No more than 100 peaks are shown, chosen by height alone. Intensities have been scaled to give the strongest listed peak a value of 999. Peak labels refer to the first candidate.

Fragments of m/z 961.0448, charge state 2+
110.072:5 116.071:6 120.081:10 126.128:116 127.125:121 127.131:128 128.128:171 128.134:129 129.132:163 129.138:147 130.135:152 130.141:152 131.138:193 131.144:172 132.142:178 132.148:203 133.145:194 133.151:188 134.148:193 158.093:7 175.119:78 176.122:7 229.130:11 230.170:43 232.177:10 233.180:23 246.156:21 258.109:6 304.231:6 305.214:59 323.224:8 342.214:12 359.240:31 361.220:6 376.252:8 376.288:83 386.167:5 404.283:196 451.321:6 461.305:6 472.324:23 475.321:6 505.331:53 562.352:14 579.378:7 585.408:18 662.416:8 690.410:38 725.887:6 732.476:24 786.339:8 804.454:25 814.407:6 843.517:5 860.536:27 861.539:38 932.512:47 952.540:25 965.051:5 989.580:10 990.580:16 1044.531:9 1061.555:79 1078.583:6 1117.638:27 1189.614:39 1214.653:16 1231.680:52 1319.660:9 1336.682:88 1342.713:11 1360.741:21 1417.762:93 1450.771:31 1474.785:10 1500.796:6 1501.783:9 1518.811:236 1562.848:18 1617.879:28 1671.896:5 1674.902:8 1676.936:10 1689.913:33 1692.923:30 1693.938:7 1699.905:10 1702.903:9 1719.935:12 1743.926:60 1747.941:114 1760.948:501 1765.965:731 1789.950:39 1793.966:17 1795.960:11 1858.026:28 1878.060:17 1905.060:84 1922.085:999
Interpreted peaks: y1+ +R (175.119), y2+ +A (246.156), y3+ +L (359.240), y4+ +L (472.324), y5+ +L (585.408), y6+ +F (732.476), y7+ +Q (860.536), y8+ +E (989.580), y9+ +Q (1117.638), y10+ +N (1231.680), b1+ +[TMTpro]-V (404.283), b2+ +T (505.331), b3+ +G (562.352), b4+ +Q (690.410), b5+ +N (804.454), b6+ +Q (932.512), b7+ +E (1061.555), b8+ +Q (1189.614), b9+ +F (1336.682), b11+ +LL (1562.848), y1-NH3+ (158.093), y2-NH3+ (229.130), y3-NH3+ (342.214), y7-NH3+ (843.517), y10-NH3+ (1214.653), y11-NH3+ (1342.713), b7-NH3+ (1044.531), b9-NH3+ (1319.660), a1+ (376.288), a4+ (662.416), parent-NH3++ (952.540), QEQ internal (386.167), immonium F (120.081), cleaved tag (305.214), reporter ion (126.128), reporter ion (127.125), reporter ion (127.131), reporter ion (128.128), reporter ion (128.134), reporter ion (129.132), reporter ion (129.138), reporter ion (130.135), reporter ion (130.141), reporter ion (131.138), reporter ion (131.144), reporter ion (132.142), reporter ion (132.148), reporter ion (133.145), reporter ion (133.151), reporter ion (134.148), y1+ isotope (176.122)
Putative peptide: [TMTpro]-VTGQNQEQFLLLAR, 0.99
Modifications: a TMTpro tag on the N-terminus
Precursor error: -0.2 ppm
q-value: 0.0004
Source protein: COP9 signalosome complex subunit 7a (COPS7A, A0A9F2QA09)
Protein's organism: Python bivittatus
Stretches of unproven order: none

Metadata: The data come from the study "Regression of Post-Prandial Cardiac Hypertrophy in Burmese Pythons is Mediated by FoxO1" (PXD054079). The sample derives from Python bivittatus. Recorded for this sample: material: heart ventricle tissue; mixed: pooled feeding timepoints (TMT multiplex). The proteins underwent trypsin digestion. Spectra from Q Exactive HF-X. Note that fragments of known charge are reported as if singly charged.